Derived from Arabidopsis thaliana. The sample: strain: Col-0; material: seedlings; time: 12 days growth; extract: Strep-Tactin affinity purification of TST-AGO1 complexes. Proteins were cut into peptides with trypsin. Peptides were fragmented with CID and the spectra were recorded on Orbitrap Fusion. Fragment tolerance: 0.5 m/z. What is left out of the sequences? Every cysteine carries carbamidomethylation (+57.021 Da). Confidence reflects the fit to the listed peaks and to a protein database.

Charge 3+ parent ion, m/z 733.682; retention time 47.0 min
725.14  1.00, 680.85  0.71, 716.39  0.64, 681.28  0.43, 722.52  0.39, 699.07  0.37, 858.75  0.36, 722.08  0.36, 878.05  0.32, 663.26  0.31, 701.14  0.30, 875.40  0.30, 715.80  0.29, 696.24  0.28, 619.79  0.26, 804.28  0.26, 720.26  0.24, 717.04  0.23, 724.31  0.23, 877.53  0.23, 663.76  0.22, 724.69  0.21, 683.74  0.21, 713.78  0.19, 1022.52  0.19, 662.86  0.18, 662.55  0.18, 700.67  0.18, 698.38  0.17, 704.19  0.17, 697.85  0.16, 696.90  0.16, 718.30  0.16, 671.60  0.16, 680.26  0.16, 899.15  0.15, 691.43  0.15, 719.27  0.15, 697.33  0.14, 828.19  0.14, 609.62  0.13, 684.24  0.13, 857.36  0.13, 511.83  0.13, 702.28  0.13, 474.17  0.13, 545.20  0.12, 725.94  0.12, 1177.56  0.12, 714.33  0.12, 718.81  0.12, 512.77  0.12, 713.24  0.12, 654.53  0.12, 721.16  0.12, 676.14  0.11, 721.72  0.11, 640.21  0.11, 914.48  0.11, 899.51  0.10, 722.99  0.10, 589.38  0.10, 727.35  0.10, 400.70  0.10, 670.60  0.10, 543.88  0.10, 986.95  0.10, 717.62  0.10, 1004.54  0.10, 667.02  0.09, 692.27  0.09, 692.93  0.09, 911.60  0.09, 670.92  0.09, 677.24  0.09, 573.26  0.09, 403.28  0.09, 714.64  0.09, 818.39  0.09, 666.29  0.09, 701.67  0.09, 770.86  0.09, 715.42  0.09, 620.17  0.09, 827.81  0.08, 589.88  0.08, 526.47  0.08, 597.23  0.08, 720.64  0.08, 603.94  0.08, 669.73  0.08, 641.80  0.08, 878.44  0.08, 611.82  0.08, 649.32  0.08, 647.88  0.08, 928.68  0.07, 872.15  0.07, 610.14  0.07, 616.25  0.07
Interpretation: VRSPYLSDCVFGGTDAANNR, 99%
Calculated monoisotopic mass: 2198.0175 Da | Intensity explained: 19% | Neutral mass: 2198.024 Da | Order taken from the database: R2-L6, D8-V10, G13-D15, N18-R20
Annotation:
403.28 y3
474.17 y4
545.20 y5
818.39 y8
875.40 y9
1022.52 y10
511.83 y10(2+)
699.07 y13(2+)
701.14 y19(3+)
716.39 b6
1177.56 b10
589.38 b10(2+)
663.26 b11(2+)
691.43 b12(2+)
899.15 b17(2+)